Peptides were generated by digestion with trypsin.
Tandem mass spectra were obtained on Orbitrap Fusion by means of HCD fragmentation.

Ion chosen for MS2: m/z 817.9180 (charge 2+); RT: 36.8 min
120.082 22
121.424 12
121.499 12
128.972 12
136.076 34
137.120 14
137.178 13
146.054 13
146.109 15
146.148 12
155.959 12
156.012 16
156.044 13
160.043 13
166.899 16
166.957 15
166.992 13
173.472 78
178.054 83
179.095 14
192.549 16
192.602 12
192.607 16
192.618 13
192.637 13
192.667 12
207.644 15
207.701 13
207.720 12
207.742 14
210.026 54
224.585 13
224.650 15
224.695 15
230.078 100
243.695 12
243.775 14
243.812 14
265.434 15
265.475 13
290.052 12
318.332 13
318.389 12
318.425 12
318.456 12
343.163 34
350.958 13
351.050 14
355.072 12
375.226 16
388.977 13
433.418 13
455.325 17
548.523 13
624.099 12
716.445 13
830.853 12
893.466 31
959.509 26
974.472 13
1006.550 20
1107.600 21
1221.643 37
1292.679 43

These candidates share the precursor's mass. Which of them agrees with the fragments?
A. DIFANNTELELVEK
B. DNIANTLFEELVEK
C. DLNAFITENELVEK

Choice B, DNIANTLFEELVEK.

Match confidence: secure
Fragment ions: immonium F 120.082 | b2 230.078 | b3 343.163 | y3 375.226 | y7 893.466 | y8 1006.550 | y9 1107.600 | y10 1221.643 | y11 1292.679